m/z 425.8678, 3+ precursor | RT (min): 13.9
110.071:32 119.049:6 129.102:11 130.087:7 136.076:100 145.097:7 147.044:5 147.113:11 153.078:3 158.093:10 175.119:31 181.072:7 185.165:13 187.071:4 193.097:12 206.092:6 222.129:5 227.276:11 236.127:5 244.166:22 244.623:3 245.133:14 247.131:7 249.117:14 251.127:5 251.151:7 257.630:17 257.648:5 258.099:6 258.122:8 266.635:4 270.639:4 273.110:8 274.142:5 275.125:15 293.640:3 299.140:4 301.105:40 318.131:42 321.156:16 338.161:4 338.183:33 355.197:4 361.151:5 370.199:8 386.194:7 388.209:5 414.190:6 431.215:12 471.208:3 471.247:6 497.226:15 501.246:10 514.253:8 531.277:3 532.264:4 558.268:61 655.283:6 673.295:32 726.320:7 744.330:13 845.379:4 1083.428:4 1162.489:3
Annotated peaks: y1 (175.119), y2 (338.183), y3 (501.246), y3^2+ (251.127), y4 (558.268), y5 (673.295), y6 (744.330), y7 (845.379), b1 (181.072), b2 (318.131), b3 (431.215), b4 (532.264), b4^2+ (266.635), y1-17 (158.093), y2-17 (321.156), y5-18 (655.283), y6-18 (726.320), y7-18^2+ (414.190), b4-18 (514.253), b4-18^2+ (257.630), a1 (153.078), int(AD) (187.071), int(HI) (251.151), immonium H (110.071), immonium Y (136.076)
Best hit: [+43.0058]-HHITADGYYR [0.90]
Mods: carbamylation on the N-terminus
Formula: C56H78N18O17
Theoretical neutral mass: 1274.5792 Da
Precursor mass error: +1.8 ppm
Explained intensity: 59%
Bonds covered: 9 of 9
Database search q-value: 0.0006
Measured neutral mass: 1274.582 Da

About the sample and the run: The protease used was trypsin. The technique used to fragment the peptides was HCD.